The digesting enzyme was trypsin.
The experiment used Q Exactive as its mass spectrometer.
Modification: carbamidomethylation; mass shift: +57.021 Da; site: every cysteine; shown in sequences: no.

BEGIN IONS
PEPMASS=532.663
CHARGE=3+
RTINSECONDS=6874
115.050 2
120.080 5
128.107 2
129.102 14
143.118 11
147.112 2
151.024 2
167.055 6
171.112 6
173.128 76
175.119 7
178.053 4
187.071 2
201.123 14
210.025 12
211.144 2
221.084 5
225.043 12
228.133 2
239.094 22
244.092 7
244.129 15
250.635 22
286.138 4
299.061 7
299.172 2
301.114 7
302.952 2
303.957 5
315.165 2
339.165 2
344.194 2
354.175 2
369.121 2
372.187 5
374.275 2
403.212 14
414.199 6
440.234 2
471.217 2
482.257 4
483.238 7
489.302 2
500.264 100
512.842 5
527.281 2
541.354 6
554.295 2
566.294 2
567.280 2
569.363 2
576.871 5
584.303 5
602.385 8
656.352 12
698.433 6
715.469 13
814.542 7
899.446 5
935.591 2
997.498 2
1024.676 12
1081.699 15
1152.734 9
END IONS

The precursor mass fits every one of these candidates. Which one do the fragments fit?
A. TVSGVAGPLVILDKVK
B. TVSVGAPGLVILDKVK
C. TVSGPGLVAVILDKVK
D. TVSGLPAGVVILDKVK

TVSGVAGPLVILDKVK, candidate A.

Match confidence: very strong
Annotated peaks:
- 147.112: y1
- 374.275: y3
- 489.302: y4
- 602.385: y5
- 715.469: y6
- 814.542: y7
- 1024.676: y9
- 512.842: y9++
- 1081.699: y10
- 541.354: y10++
- 1152.734: y11
- 576.871: y11++
- 698.433: y14++
- 201.123: b2
- 129.102: y1-H2O
- 554.295: b7-H2O
- 173.128: a2
- 228.133: int GVA
- 244.129: int VSG
- 315.165: int SGVA
Likely interfering peptide: GLDQGILGGEGVPPMR/3 at m/z 532.61, with b2 171.112, y1 175.119, b3 286.138, y3 403.212, b4 414.199, b5 471.217, y4 500.264, b6 584.303, y6 656.352, y9 899.446, b11 997.498